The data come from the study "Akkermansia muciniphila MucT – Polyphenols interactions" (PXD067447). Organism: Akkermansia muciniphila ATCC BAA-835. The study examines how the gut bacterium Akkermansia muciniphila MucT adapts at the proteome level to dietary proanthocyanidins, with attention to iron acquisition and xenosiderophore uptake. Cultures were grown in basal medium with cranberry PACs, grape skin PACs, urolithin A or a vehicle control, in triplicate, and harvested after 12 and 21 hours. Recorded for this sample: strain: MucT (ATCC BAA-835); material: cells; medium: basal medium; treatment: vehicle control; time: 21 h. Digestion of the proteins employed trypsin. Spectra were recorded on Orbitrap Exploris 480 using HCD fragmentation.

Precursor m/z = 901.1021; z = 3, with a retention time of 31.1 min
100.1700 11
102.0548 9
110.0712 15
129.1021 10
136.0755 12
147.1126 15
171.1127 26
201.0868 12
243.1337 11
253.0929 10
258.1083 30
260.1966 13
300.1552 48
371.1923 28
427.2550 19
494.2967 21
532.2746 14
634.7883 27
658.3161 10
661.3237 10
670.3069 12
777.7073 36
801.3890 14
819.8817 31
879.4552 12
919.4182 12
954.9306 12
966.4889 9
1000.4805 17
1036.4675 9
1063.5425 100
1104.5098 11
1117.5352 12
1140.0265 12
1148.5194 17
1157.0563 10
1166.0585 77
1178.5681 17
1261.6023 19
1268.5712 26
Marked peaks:
147.1126,y1 +K
260.1966,y2 +L
494.2967,y4 +AY
879.4552,y9
966.4889,y10 +S
1063.5425,y11 +P
532.2746,y11^2
1178.5681,y12 +D
658.3161,y13^2 +H
1000.4805,y19^2
1117.5352,y21^2 +SF
1166.0585,y22^2 +P
801.3890,y23^3 +A
171.1127,b2 +LG
300.1552,b3 +E
371.1923,b4 +A
819.8817,b15^2
1104.5098,b22^2
1140.0265,b23^2 +A
129.1021,y1-H2O
1157.0563,y22-H2O^2
201.0868,int EA
253.0929,int HD
258.1083,int GEA
102.0548,Imm-E
110.0712,Imm-H
136.0755,Imm-Y
Proposed peptide: LGEAPSFGHTIFEHDPSGAAADAYLK
Est. probability: 0.99
Modified residues: none | Monoisotopic mass: 2700.2820 Da | Mass error: +0.9 ppm | Share of listed intensity explained: 73% | Cleavages seen: 14 of 25 | Organism: Akkermansia muciniphila | Order not fixed by the main ion series: L1-G2, S6-F7, G8-E13, G18-D22
Probably co-isolated: ELIAIIDDGTVSNNQAK, 2+, precursor 900.97. Ions: b2 243.1337, b4 427.2550, y6 661.3237, y11 1148.5194, y12 1261.6023